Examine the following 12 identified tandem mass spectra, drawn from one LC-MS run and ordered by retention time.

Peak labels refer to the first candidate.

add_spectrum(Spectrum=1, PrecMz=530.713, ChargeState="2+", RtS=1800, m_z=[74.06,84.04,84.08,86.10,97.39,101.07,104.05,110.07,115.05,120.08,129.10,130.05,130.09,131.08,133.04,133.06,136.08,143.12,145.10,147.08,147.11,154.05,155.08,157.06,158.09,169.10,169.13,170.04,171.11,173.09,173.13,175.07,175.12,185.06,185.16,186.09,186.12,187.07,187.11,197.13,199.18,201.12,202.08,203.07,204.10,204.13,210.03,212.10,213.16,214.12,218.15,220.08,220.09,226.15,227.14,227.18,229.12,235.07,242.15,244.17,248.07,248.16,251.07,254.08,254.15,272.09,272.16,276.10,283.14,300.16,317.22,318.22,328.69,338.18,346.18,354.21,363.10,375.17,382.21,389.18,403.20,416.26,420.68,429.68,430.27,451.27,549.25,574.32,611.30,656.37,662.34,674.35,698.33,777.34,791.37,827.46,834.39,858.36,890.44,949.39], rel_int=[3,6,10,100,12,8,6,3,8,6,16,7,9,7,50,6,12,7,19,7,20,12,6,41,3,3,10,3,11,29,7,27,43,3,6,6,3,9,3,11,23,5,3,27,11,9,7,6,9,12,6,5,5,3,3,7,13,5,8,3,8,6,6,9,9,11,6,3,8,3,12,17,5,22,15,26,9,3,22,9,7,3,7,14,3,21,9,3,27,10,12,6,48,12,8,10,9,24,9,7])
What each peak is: 175.12 [y(1) +R], 338.18 [y(2) +Y], 451.27 [y(3) +L], 611.30 [y(4) +C[+57.0215]], 698.33 [y(5) +S], 858.36 [y(6) +C[+57.0215]], 429.68 [y(6)^2], 203.07 [b(2) +SD], 363.10 [b(3) +C[+57.0215]], 158.09 [y(1)-NH3], 420.68 [y(6)-H2O^2], 185.06 [b(2)-H2O], 175.07 [a(2)], 86.10 [immonium L/I], 133.04 [immonium C(cam)], 136.08 [immonium Y]
Plausible peptides:
1. SDC[+57.0215]SC[+57.0215]LYR (very strong)

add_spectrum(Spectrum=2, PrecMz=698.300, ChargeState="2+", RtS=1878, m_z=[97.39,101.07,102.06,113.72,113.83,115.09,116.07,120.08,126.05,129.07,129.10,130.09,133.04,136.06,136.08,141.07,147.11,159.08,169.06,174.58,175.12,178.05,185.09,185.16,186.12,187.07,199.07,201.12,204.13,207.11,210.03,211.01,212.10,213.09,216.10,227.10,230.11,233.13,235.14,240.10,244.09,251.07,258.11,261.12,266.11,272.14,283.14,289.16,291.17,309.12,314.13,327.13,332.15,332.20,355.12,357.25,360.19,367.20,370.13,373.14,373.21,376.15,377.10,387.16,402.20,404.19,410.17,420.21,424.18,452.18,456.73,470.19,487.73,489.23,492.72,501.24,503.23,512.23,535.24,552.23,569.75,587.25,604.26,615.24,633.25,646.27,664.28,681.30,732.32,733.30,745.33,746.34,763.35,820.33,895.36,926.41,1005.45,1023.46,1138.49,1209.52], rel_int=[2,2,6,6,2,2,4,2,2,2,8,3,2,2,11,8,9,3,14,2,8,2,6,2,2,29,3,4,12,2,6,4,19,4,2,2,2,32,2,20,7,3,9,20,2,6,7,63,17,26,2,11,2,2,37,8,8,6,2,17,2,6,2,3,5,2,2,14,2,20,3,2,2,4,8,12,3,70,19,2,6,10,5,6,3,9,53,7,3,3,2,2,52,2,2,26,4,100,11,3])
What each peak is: 147.11 [y(1) +K], 204.13 [y(2) +G], 291.17 [y(3) +S], 420.21 [y(4) +E], 535.24 [y(5) +D], 664.28 [y(6) +E], 763.35 [y(7) +V], 926.41 [y(8) +Y], 1023.46 [y(9) +P], 512.23 [y(9)^2], 1138.49 [y(10) +D], 569.75 [y(10)^2], 1209.52 [y(11) +A], 187.07 [b(2) +EG], 258.11 [b(3) +A], 373.14 [b(4) +D], 470.19 [b(5) +P], 633.25 [b(6) +Y], 732.32 [b(7) +V], 129.10 [y(1)-H2O], 130.09 [y(1)-NH3], 186.12 [y(2)-H2O], 402.20 [y(4)-H2O], 646.27 [y(6)-H2O], 745.33 [y(7)-H2O], 1005.45 [y(9)-H2O], 503.23 [y(9)-H2O^2], 169.06 [b(2)-H2O], 240.10 [b(3)-H2O], 355.12 [b(4)-H2O], 452.18 [b(5)-H2O], 615.24 [b(6)-H2O], 102.06 [a(1)], 159.08 [a(2)], 230.11 [a(3)], 101.07 [int(GA-CO)], 129.07 [int(GA)], 185.09 [int(DP-CO)], 213.09 [int(DP)], 233.13 [int(PY-CO)], 244.09 [int(GAD)], 261.12 [int(PY)], 360.19 [int(PYV)], 376.15 [int(DPY)], 489.23 [int(PYVE)], 604.26 [int(PYVED)], 733.30 [int(PYVEDE)], 136.08 [immonium Y]
Plausible peptides:
1. EGADPYVEDESGK (very strong)

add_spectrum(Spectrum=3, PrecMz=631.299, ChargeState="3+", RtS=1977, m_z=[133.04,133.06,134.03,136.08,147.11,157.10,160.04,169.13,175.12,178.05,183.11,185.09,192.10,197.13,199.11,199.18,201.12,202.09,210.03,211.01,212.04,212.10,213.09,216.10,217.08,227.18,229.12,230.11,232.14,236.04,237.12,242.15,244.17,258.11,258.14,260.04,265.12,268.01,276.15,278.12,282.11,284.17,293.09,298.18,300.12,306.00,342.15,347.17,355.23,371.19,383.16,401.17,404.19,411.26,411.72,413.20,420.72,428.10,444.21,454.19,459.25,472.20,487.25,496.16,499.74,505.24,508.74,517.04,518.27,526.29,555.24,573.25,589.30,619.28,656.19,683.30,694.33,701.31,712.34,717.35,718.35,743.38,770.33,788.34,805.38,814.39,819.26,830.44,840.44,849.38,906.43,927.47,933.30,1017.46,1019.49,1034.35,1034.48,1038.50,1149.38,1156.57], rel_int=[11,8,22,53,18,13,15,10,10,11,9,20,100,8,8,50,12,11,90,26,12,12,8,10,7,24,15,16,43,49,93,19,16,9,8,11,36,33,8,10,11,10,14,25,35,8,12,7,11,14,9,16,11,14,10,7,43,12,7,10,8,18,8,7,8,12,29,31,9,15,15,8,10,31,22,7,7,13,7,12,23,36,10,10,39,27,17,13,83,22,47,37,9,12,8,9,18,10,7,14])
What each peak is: 147.11 [y(1) +K], 284.17 [y(2) +H], 518.27 [y(4) +SF], 743.38 [y(6) +PQ], 840.44 [y(7) +P], 420.72 [y(7)^2], 927.47 [y(8) +S], 1156.57 [y(10) +TQ], 814.39 [y(15)^2], 265.12 [b(2) +YT], 411.72 [y(7)-H2O^2], 1038.50 [y(9)-NH3], 805.38 [y(15)-H2O^2], 237.12 [a(2)], 282.11 [int(PSD-H2O)], 300.12 [int(PSD)], 401.17 [int(TPSD)], 472.20 [int(PSDTA)], 573.25 [int(PSDTAT)], 694.33 [int(PPQSFH)], 136.08 [immonium Y]
Plausible peptides:
1. YTPSDTATQSPPQSFHK (very strong)

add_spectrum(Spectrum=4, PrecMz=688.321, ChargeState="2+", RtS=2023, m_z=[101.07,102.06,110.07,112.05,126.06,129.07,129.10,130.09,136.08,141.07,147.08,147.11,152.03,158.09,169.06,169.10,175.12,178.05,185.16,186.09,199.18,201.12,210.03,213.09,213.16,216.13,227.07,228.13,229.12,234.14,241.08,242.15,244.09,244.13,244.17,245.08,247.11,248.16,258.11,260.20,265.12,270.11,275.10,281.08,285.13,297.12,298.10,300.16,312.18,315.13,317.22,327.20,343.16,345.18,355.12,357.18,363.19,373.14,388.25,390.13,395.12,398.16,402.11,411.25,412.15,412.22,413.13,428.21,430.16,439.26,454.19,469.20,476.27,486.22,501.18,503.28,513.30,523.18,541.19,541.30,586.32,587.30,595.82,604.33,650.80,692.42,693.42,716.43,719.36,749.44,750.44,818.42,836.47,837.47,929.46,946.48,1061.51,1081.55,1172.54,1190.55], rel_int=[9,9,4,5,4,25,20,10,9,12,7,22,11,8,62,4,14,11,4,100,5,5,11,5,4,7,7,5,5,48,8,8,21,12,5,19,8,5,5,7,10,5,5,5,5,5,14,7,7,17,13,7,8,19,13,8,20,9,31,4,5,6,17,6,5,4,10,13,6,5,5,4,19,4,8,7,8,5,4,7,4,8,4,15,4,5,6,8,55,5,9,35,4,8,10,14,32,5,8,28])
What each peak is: 147.11 [y(1) +K], 234.14 [y(2) +S], 363.19 [y(3) +E], 476.27 [y(4) +L], 604.33 [y(5) +Q], 719.36 [y(6) +D], 818.42 [y(7) +V], 946.48 [y(8) +Q], 1061.51 [y(9) +D], 1190.55 [y(10) +E], 186.09 [b(2) +GQ], 315.13 [b(3) +E], 430.16 [b(4) +D], 129.10 [y(1)-H2O], 130.09 [y(1)-NH3], 216.13 [y(2)-H2O], 345.18 [y(3)-H2O], 586.32 [y(5)-H2O], 587.30 [y(5)-NH3], 929.46 [y(8)-NH3], 1172.54 [y(10)-H2O], 650.80 [y(11)-H2O^2], 169.06 [b(2)-NH3], 297.12 [b(3)-H2O], 298.10 [b(3)-NH3], 412.15 [b(4)-H2O], 413.13 [b(4)-NH3], 541.19 [b(5)-NH3], 158.09 [a(2)], 227.07 [int(ED-H2O)], 228.13 [int(QV)], 242.15 [int(QL)], 244.09 [int(DQ)], 245.08 [int(ED)], 258.11 [int(QE)], 343.16 [int(DQV)], 355.12 [int(QED-H2O)], 357.18 [int(DQL)], 373.14 [int(QED)], 486.22 [int(DQLE)], 101.07 [immonium Q], 102.06 [immonium E]
Plausible peptides:
1. GQEDQVDQLESK (very strong)

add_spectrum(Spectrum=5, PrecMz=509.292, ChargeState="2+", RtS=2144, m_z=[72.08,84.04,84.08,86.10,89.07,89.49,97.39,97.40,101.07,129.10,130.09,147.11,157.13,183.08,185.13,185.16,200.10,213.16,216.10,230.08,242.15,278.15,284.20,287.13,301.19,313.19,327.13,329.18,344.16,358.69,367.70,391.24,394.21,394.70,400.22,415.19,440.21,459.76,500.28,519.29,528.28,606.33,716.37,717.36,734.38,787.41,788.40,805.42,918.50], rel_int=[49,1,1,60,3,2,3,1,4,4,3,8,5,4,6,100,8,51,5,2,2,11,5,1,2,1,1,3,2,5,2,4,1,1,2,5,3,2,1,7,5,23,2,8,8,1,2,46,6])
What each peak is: 147.11 [y(1) +K], 278.15 [y(2) +M], 391.24 [y(3) +I], 519.29 [y(5) +GA], 606.33 [y(6) +S], 734.38 [y(7) +Q], 367.70 [y(7)^2], 805.42 [y(8) +A], 918.50 [y(9) +L], 459.76 [y(9)^2], 213.16 [b(2) +VL], 284.20 [b(3) +A], 129.10 [y(1)-H2O], 130.09 [y(1)-NH3], 716.37 [y(7)-H2O], 717.36 [y(7)-NH3], 358.69 [y(7)-H2O^2], 787.41 [y(8)-H2O], 788.40 [y(8)-NH3], 394.21 [y(8)-H2O^2], 394.70 [y(8)-NH3^2], 185.16 [a(2)], 500.28 [parent-H2O^2], 157.13 [int(LA-CO)], 185.13 [int(LA)], 200.10 [int(AQ)], 216.10 [int(QS)], 242.15 [int(GAI)], 287.13 [int(AQS)], 313.19 [int(LAQ)], 329.18 [int(SGAI)], 344.16 [int(AQSG)], 400.22 [int(LAQS)], 72.08 [immonium V], 84.04 [immonium Q-NH3], 84.08 [immonium K-NH3], 86.10 [immonium L/I], 101.07 [immonium Q]
Plausible peptides:
1. VLAQSGAIMK (very strong)

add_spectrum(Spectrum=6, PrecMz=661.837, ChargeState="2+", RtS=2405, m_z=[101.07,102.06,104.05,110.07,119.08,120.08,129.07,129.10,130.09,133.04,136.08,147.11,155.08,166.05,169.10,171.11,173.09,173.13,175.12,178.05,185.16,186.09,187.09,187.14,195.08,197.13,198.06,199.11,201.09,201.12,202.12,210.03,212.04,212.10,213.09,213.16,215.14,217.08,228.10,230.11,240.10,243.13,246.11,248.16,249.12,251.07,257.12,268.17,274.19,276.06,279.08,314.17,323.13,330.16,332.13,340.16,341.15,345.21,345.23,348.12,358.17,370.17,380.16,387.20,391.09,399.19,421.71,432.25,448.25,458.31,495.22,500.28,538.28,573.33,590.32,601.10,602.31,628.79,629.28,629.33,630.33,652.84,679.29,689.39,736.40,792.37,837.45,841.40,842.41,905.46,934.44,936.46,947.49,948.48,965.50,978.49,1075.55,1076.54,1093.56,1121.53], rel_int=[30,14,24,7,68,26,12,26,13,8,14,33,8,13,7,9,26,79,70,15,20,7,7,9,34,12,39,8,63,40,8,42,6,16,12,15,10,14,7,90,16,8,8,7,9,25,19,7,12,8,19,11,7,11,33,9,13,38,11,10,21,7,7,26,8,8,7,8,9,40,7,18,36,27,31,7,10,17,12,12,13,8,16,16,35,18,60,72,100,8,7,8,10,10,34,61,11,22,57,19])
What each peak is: 175.12 [y(1) +R], 274.19 [y(2) +V], 345.23 [y(3) +A], 458.31 [y(4) +I], 573.33 [y(5) +D], 736.40 [y(6) +Y], 837.45 [y(7) +T], 965.50 [y(8) +Q], 1093.56 [y(9) +Q], 230.11 [b(2) +TQ], 358.17 [b(3) +Q], 947.49 [y(8)-H2O], 948.48 [y(8)-NH3], 1075.55 [y(9)-H2O], 1076.54 [y(9)-NH3], 538.28 [y(9)-H2O^2], 602.31 [y(10)-H2O^2], 212.10 [b(2)-H2O], 213.09 [b(2)-NH3], 340.16 [b(3)-H2O], 341.15 [b(3)-NH3], 202.12 [a(2)], 101.07 [immonium Q], 136.08 [immonium Y]
Plausible peptides:
1. TQQQTYDIAVR (very strong)
Probably co-isolated: AEMM[+15.9949]PDELPDR (2+), giving 201.09 [b(2)], 332.13 [b(3)], 387.20 [y(3)], 500.28 [y(4)], 841.40 [y(7)]

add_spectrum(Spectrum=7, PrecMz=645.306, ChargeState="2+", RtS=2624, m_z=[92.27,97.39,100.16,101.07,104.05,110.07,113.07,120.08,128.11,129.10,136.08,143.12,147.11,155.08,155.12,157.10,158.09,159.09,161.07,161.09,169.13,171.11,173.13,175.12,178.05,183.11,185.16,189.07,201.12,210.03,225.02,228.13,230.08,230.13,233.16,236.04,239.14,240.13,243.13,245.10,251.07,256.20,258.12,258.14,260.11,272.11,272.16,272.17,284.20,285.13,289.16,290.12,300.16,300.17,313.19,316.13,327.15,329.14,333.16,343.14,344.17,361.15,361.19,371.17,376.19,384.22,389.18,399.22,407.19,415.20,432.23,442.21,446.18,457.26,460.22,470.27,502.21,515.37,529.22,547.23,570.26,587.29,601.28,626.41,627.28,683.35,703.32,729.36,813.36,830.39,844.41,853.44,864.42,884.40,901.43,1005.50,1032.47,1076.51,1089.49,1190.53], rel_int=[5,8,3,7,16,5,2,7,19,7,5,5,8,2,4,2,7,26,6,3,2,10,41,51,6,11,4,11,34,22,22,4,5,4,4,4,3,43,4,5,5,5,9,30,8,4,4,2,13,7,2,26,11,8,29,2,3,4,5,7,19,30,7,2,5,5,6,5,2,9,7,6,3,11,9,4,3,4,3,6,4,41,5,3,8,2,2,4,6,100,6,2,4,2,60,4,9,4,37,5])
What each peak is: 175.12 [y(1) +R], 289.16 [y(2) +N], 376.19 [y(3) +S], 587.29 [y(5) +PN], 830.39 [y(7) +WG], 901.43 [y(8) +A], 1032.47 [y(9) +M], 1089.49 [y(10) +G], 1190.53 [y(11) +T], 201.12 [b(2) +VT], 258.14 [b(3) +G], 389.18 [b(4) +M], 460.22 [b(5) +A], 703.32 [b(7) +WG], 158.09 [y(1)-NH3], 570.26 [y(5)-NH3], 627.28 [y(6)-NH3], 813.36 [y(7)-NH3], 407.19 [y(7)-NH3^2], 884.40 [y(8)-NH3], 183.11 [b(2)-H2O], 240.13 [b(3)-H2O], 371.17 [b(4)-H2O], 442.21 [b(5)-H2O], 173.13 [a(2)], 361.19 [a(4)], 432.23 [a(5)], 155.08 [int(GP)], 161.07 [int(GM-CO)], 189.07 [int(GM)], 230.13 [int(AW-CO)], 258.12 [int(AW)], 260.11 [int(GMA)], 272.11 [int(TGM-H2O)], 290.12 [int(TGM)], 361.15 [int(TGMA)], 446.18 [int(GMAW)], 104.05 [immonium M], 159.09 [immonium W]
Plausible peptides:
1. VTGMAWGPNSNR (very strong)

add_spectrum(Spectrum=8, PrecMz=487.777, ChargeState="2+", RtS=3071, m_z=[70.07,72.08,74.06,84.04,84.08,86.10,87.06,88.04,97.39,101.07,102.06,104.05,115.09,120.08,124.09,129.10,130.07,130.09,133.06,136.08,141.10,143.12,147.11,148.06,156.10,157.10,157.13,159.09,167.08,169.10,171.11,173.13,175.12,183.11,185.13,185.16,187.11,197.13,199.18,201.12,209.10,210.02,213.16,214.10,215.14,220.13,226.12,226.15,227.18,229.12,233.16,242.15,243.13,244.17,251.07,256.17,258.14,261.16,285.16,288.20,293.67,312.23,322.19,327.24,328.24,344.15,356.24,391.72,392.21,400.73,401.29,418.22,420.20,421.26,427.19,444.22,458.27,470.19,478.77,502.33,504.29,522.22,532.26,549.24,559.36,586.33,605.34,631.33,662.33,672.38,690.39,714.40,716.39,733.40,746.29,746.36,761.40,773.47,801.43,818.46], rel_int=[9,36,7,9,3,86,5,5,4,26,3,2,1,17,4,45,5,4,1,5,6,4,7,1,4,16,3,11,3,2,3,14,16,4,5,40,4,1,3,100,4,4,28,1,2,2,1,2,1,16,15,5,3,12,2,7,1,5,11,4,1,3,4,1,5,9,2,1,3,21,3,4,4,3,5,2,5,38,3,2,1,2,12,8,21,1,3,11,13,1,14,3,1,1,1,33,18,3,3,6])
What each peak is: 175.12 [y(1) +R], 288.20 [y(2) +L], 401.29 [y(3) +L], 502.33 [y(4) +T], 559.36 [y(5) +G], 690.39 [y(6) +M], 818.46 [y(7) +Q], 157.10 [b(2) +GV], 285.16 [b(3) +Q], 672.38 [y(6)-H2O], 801.43 [y(7)-NH3], 400.73 [y(7)-H2O^2], 129.10 [a(2)], 478.77 [parent-H2O^2], 72.08 [immonium V], 74.06 [immonium T], 84.04 [immonium Q-NH3], 86.10 [immonium L/I], 101.07 [immonium Q], 104.05 [immonium M]
Plausible peptides:
1. GVQMGTLLR (very strong)
Probably co-isolated: AGLQFPVSR (2+), giving 242.15 [b(3)], 458.27 [y(4)], 605.34 [y(5)], 733.40 [y(6)]

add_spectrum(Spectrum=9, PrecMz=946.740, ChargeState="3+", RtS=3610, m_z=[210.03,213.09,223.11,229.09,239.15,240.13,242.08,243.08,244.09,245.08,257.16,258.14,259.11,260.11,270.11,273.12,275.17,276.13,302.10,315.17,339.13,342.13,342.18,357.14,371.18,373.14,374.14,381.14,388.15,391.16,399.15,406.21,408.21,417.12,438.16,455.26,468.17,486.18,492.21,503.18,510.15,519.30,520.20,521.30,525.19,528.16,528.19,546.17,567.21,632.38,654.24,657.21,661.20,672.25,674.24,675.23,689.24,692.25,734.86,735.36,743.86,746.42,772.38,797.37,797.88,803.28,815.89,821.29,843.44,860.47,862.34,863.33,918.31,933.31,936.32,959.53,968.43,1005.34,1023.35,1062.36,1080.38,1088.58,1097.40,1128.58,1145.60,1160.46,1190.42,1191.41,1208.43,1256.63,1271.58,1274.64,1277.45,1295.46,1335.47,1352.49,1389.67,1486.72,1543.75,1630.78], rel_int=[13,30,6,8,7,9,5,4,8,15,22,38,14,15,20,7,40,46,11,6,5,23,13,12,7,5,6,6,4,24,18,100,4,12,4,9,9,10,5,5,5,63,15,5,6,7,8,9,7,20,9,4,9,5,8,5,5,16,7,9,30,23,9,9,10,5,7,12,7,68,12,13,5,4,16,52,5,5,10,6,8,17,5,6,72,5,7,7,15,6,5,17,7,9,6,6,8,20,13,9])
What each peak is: 275.17 [y(2) +QK], 406.21 [y(3) +M], 519.30 [y(4) +L], 632.38 [y(5) +L], 746.42 [y(6) +N], 860.47 [y(7) +N], 959.53 [y(8) +V], 1088.58 [y(9) +E], 1145.60 [y(10) +G], 1274.64 [y(11) +E], 1389.67 [y(12) +D], 1486.72 [y(13) +P], 743.86 [y(13)^2], 1543.75 [y(14) +G], 772.38 [y(14)^2], 1630.78 [y(15) +S], 815.89 [y(15)^2], 276.13 [b(2) +FQ], 391.16 [b(3) +D], 520.20 [b(4) +E], 692.25 [b(6) +GD], 821.29 [b(7) +E], 936.32 [b(8) +D], 1023.35 [b(9) +S], 1080.38 [b(10) +G], 1208.43 [b(11) +Q], 1295.46 [b(12) +S], 1352.49 [b(13) +G], 257.16 [y(2)-H2O], 258.14 [y(2)-NH3], 843.44 [y(7)-NH3], 1128.58 [y(10)-NH3], 1256.63 [y(11)-H2O], 734.86 [y(13)-H2O^2], 259.11 [b(2)-NH3], 374.14 [b(3)-NH3], 503.18 [b(4)-NH3], 674.24 [b(6)-H2O], 675.23 [b(6)-NH3], 803.28 [b(7)-H2O], 918.31 [b(8)-H2O], 1005.34 [b(9)-H2O], 1062.36 [b(10)-H2O], 1190.42 [b(11)-H2O], 1191.41 [b(11)-NH3], 1277.45 [b(12)-H2O], 1335.47 [b(13)-NH3], 492.21 [a(4)], 213.09 [int(PD)], 229.09 [int(NN)], 244.09 [int(QD)], 245.08 [int(DE)], 260.11 [int(MQ)], 270.11 [int(GPD)], 273.12 [int(SGQ)], 302.10 [int(DEG)], 342.13 [int(PDE)], 342.18 [int(NNL)], 357.14 [int(SGPD)], 373.14 [int(QDE)], 388.15 [int(DSGQ)], 399.15 [int(GPDE)], 417.12 [int(DEGD)], 455.26 [int(NNLL)], 528.19 [int(PDEGE)], 735.36 [y(13)-H2O^2 isotope]
Plausible peptides:
1. FQDEGDEDSGQSGPDEGEVNNLLMQK (very strong)

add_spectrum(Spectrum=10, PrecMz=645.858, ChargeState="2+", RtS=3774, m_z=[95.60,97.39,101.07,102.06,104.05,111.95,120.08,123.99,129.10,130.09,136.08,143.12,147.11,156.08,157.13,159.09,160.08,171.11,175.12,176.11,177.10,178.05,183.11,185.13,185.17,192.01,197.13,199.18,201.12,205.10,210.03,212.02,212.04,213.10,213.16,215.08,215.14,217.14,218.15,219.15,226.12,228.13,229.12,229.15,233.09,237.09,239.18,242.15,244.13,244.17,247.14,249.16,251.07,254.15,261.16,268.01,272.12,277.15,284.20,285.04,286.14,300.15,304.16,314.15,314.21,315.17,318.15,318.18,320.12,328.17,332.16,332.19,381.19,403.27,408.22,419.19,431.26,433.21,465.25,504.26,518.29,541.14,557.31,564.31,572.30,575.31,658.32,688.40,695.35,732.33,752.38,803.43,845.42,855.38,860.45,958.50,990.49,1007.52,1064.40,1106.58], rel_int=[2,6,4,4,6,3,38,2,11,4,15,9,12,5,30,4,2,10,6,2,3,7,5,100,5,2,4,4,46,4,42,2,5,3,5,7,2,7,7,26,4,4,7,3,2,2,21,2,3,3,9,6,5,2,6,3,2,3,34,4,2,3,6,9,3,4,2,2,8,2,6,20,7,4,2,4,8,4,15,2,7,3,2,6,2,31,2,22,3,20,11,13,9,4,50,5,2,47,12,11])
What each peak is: 147.11 [y(1) +K], 218.15 [y(2) +A], 332.19 [y(3) +N], 518.29 [y(5) +SV], 575.31 [y(6) +G], 688.40 [y(7) +L], 803.43 [y(8) +D], 1007.52 [y(10) +FG], 504.26 [y(10)^2], 1106.58 [y(11) +V], 185.13 [b(2) +LA], 284.20 [b(3) +V], 431.26 [b(4) +F], 860.45 [b(9)], 129.10 [y(1)-H2O], 130.09 [y(1)-NH3], 201.12 [y(2)-NH3], 315.17 [y(3)-NH3], 557.31 [y(6)-H2O], 990.49 [y(10)-NH3], 157.13 [a(2)], 403.27 [a(4)], 143.12 [int(AV-CO)], 171.11 [int(AV)], 177.10 [int(FG-CO)], 205.10 [int(FG)], 219.15 [int(VF-CO)], 226.12 [int(GSV-H2O)], 229.12 [int(DL)], 244.13 [int(GSV)], 247.14 [int(VF)], 286.14 [int(GDL)], 304.16 [int(VFG)], 318.18 [int(AVF)], 320.12 [int(FGD)], 419.19 [int(VFGD)], 433.21 [int(FGDL)], 120.08 [immonium F]
Plausible peptides:
1. LAVFGDLGSVNAK (very strong)

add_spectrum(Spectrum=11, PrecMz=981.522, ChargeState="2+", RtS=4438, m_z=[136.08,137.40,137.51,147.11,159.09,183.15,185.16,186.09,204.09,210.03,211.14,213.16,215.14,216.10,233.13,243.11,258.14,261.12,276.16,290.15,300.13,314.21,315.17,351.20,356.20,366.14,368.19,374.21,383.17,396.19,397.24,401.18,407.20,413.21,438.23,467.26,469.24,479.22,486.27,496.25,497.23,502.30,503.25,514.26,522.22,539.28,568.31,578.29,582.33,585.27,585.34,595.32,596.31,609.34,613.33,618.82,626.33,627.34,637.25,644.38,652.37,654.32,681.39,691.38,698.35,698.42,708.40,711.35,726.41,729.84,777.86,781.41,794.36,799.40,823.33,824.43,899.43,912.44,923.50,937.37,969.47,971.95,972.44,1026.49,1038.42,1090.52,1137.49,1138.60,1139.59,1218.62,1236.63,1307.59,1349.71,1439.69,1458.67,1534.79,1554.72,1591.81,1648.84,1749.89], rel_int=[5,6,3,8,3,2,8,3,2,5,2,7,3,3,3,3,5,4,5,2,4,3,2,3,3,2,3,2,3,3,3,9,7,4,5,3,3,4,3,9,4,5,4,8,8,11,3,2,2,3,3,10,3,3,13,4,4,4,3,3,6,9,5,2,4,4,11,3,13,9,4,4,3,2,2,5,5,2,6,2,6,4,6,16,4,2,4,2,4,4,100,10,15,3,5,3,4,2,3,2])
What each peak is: 147.11 [y(1) +K], 351.20 [y(3) +GF], 438.23 [y(4) +S], 539.28 [y(5) +T], 652.37 [y(6) +I], 781.41 [y(7) +E], 912.44 [y(8) +M], 969.47 [y(9) +G], 1026.49 [y(10) +G], 1139.59 [y(11) +L], 1236.63 [y(12) +P], 618.82 [y(12)^2], 1349.71 [y(13) +L], 1534.79 [y(15) +GQ], 1591.81 [y(16) +G], 1648.84 [y(17) +G], 1749.89 [y(18) +T], 213.16 [b(2) +VL], 314.21 [b(3) +T], 613.33 [b(7)], 726.41 [b(8) +L], 1218.62 [y(12)-H2O], 467.26 [b(6)-H2O], 595.32 [b(7)-H2O], 708.40 [b(8)-H2O], 185.16 [a(2)], 585.34 [a(7)], 698.42 [a(8)], 183.15 [int(LP-CO)], 186.09 [int(GQ)], 211.14 [int(LP)], 215.14 [int(LT)], 216.10 [int(TGG)], 243.11 [int(GGQ)], 300.13 [int(GGGQ)], 356.20 [int(GGQL)], 585.27 [int(PLGGME)]
Plausible peptides:
1. VLTGGGQLPLGGMEITSGFK (very strong)

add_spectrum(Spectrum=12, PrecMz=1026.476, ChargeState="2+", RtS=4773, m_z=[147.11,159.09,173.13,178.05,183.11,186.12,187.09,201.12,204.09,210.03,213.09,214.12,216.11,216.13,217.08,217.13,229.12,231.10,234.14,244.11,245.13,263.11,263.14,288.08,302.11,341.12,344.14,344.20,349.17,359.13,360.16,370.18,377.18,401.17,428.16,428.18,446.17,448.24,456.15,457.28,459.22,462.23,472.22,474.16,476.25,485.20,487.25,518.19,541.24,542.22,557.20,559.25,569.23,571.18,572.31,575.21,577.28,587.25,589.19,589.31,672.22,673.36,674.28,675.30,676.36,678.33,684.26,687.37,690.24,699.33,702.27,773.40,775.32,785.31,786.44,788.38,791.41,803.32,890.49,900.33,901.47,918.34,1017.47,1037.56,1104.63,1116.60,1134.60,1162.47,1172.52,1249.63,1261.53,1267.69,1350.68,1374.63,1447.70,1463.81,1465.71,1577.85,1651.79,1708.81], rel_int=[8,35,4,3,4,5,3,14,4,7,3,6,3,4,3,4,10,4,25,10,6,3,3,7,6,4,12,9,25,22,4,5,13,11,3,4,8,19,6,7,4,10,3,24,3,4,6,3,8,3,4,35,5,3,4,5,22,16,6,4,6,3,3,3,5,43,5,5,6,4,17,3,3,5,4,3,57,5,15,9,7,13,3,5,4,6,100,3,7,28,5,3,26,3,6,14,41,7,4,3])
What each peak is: 147.11 [y(1) +K], 234.14 [y(2) +S], 349.17 [y(3) +D], 448.24 [y(4) +V], 577.28 [y(5) +E], 678.33 [y(6) +T], 791.41 [y(7) +L], 890.49 [y(8) +V], 1037.56 [y(9) +F], 1134.60 [y(10) +P], 1249.63 [y(11) +D], 1350.68 [y(12) +T], 1465.71 [y(13) +D], 1651.79 [y(14) +W], 1708.81 [y(15) +G], 229.12 [b(2) +LD], 344.14 [b(3) +D], 401.17 [b(4) +G], 587.25 [b(5) +W], 702.27 [b(6) +D], 803.32 [b(7) +T], 918.34 [b(8) +D], 1162.47 [b(10) +PF], 1261.53 [b(11) +V], 1374.63 [b(12) +L], 216.13 [y(2)-H2O], 773.40 [y(7)-H2O], 1116.60 [y(10)-H2O], 1447.70 [y(13)-H2O], 569.23 [b(5)-H2O], 684.26 [b(6)-H2O], 785.31 [b(7)-H2O], 900.33 [b(8)-H2O], 201.12 [a(2)], 559.25 [a(5)], 674.28 [a(6)], 775.32 [a(7)], 1017.47 [parent-H2O^2], 213.09 [int(DP)], 216.11 [int(GW-CO)], 217.08 [int(DT)], 217.13 [int(PF-CO)], 231.10 [int(TE)], 244.11 [int(GW)], 245.13 [int(PF)], 288.08 [int(DDG)], 302.11 [int(WD)], 344.20 [int(PFV)], 359.13 [int(DGW)], 360.16 [int(DPF)], 457.28 [int(PFVL)], 459.22 [int(DPFV)], 474.16 [int(DDGW)], 518.19 [int(WDTD)], 687.37 [int(PFVLTE)], 159.09 [immonium W]
Plausible peptides:
1. LDDGWDTDPFVLTEVDSK (very strong)

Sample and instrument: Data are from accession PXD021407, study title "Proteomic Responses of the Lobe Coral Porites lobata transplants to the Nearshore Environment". Taxonomy: Porites lobata. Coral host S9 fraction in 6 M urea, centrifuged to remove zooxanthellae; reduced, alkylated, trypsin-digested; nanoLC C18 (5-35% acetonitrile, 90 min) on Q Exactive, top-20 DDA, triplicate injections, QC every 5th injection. Recorded for this sample: material: coral fragment; extract: host S9 post-mitochondrial protein fraction, tryptic digest. Protease: trypsin. Measured on Q Exactive (HCD).